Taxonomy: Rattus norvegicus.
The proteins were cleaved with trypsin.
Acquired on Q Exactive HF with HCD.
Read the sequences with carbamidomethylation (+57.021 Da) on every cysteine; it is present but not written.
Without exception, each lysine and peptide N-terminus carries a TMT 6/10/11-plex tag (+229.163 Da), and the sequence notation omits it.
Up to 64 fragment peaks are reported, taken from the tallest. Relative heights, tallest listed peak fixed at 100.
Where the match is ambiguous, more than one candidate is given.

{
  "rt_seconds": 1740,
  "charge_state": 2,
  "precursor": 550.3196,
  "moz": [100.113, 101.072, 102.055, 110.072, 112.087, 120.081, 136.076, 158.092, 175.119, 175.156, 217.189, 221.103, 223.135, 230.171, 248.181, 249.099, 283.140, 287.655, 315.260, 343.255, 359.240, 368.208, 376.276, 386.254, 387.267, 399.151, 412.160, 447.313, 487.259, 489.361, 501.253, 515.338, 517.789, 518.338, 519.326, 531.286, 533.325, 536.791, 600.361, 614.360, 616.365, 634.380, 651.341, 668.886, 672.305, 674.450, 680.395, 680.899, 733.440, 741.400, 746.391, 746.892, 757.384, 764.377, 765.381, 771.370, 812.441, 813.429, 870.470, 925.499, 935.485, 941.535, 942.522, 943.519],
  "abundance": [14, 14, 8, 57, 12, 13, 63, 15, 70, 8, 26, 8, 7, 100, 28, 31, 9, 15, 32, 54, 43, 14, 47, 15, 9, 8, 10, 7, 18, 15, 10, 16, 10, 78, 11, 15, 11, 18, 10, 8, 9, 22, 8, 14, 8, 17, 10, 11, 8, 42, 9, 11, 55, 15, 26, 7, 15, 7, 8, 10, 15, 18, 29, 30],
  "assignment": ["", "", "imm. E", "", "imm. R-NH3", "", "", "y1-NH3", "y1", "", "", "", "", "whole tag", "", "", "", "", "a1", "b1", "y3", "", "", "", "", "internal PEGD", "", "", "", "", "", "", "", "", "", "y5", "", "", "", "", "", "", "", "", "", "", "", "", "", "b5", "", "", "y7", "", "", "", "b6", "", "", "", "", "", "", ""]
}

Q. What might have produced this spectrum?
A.
* LPEGDALR (95%)

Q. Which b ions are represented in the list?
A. b1, b5 and b6.